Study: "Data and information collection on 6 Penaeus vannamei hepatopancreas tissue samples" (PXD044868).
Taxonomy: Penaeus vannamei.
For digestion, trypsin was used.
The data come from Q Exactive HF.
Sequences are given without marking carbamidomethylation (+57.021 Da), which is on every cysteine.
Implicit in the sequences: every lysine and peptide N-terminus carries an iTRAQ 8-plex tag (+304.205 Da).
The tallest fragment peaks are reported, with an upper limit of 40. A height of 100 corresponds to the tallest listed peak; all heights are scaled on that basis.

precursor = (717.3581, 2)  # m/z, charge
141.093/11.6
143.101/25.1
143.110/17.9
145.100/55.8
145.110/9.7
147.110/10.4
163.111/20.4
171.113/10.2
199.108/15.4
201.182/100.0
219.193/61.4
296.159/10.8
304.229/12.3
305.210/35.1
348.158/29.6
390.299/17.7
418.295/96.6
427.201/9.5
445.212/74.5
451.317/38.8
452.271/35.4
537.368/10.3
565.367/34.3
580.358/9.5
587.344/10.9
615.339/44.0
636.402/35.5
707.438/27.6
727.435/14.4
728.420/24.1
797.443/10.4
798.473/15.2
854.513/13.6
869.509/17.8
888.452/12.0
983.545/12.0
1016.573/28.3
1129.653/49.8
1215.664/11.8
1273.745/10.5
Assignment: FYLCTPPTM (prob. 99%)
Elemental formula: C59[13C]7H100N13[15N]O17S2; Precursor error: -1.5 ppm; Intensity explained: 25%; Bond coverage: 6 of 8; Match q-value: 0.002
Ions assigned: tag ion at 305.210, y3 at 348.158, y4-H2O at 427.201, y4 at 445.212, b1 at 452.271, a2 at 587.344, b2 at 615.339, b3 at 728.420, b4 at 888.452